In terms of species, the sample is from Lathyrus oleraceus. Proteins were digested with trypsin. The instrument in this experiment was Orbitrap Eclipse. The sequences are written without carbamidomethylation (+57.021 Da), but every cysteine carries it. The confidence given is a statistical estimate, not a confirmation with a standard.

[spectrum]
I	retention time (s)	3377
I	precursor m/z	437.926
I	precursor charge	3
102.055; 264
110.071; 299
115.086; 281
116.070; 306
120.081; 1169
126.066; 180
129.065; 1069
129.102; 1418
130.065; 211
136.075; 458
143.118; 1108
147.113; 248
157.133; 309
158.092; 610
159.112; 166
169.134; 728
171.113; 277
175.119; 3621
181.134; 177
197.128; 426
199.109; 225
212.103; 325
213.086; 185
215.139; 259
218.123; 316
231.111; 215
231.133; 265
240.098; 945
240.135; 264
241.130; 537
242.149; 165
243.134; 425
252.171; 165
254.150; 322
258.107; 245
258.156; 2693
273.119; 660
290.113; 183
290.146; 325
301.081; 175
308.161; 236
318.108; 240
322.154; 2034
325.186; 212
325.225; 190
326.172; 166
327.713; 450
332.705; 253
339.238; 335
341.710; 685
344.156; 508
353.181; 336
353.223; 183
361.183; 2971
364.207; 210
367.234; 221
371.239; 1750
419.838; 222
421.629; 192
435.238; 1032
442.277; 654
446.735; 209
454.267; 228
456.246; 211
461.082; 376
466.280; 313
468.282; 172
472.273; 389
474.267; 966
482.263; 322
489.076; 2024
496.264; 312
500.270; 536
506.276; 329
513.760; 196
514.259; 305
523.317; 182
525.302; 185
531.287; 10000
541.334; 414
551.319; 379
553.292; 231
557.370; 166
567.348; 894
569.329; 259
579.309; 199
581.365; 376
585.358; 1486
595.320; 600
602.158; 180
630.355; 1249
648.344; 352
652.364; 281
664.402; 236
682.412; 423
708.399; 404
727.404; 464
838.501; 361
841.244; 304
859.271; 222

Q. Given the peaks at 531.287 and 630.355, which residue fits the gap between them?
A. Difference 99.068, in line with valine (V) (residue mass 99.068).

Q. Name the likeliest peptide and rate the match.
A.
#1 LKLETPVGIADR, probability 0.98

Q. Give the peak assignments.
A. 531.287 [y5] | 175.119 [y1] | 361.183 [y3] | 585.358 [b5] | 630.355 [y6] | 143.118 [int. GI-CO] | 474.267 [y4] | 567.348 [b5-H2O] | 169.134 [b3-H2O 2+] | 341.710 [b6 2+] | 273.119 [y2-NH3] | 158.092 [y1-NH3] | 344.156 [y3-NH3] | 727.404 [y7] | 197.128 [int. PV] | 243.134 [int. LE] | 682.412 [b6] | 472.273 [int. KLET] | 838.501 [b8] | 290.146 [y2] | 254.150 [int. PVG] | 514.259 [y5-NH3] | 171.113 [int. GI] | 102.055 [imm(E)] | 569.329 [b11 2+] | 215.139 [int. LE-CO] | 332.705 [b6-H2O 2+] | 664.402 [b6-H2O] | 199.109 [int. TP] | 367.234 [int. PVGI] | 364.207 [y7 2+] | 242.149 [int. GIA]

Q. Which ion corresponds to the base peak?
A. It is y5 at m/z 531.287: the last 5 residues (GIADR), charge 1+.

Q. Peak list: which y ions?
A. y1, y2, y3, y4, y5, y6 and y7.

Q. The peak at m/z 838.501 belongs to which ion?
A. The ion b8 accounts for m/z 838.501: the first 8 residues (LKLETPVG), charge 1+.

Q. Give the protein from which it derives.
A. G domain-containing protein (KIW84_061688, A0A9D5A791, Pisum sativum), residues 614 to 625.